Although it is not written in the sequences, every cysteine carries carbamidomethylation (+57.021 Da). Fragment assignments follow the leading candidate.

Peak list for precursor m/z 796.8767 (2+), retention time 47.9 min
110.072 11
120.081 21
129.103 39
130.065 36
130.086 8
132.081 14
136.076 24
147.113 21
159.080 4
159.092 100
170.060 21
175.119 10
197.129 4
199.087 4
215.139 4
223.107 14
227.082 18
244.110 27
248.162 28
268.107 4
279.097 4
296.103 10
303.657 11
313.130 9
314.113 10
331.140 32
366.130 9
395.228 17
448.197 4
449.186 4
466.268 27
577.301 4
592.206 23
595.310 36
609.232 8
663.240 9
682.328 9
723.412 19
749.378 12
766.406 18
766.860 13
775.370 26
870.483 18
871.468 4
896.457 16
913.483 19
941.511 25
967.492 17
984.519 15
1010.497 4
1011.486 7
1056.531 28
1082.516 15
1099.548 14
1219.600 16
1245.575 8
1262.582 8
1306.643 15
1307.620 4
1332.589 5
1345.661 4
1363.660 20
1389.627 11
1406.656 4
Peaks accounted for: 147.11 y1+ +K; 248.16 y2+ +T; 395.23 y3+ +F; 466.27 y4+ +A; 595.31 y5+ +E; 766.41 y6+ +K[+43.0058]; 913.48 y7+ +F; 984.52 y8+ +A; 1099.55 y9+ +D; 1406.66 y12+ +GSY; 244.11 b2+ +WG; 331.14 b3+ +S; 609.23 b5+ +YD; 129.10 y1-H2O+; 130.09 y1-NH3+; 577.30 y5-H2O+; 749.38 y6-NH3+; 896.46 y7-NH3+; 967.49 y8-NH3+; 1082.52 y9-NH3+; 1245.58 y10-NH3+; 1389.63 y12-NH3+; 313.13 b3-H2O+; 279.10 internal YD; 366.13 internal SYD; 120.08 Imm-F; 136.08 Imm-Y; 159.09 Imm-W
Possible sequences:
  WGSYDAFK[+43.0058]EAFTK, 90%
Chemical formula: C75H101N17O22
Mass error: +5.1 ppm
Intensity explained: 56%
Bond coverage: 12 of 12

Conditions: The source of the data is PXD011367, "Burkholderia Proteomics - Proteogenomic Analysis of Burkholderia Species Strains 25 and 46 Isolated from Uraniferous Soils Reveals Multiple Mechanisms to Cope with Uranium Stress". The sample was prepared from Burkholderia sp. H5.7(2011). Digestion protease: trypsin. Recorded on Q Exactive.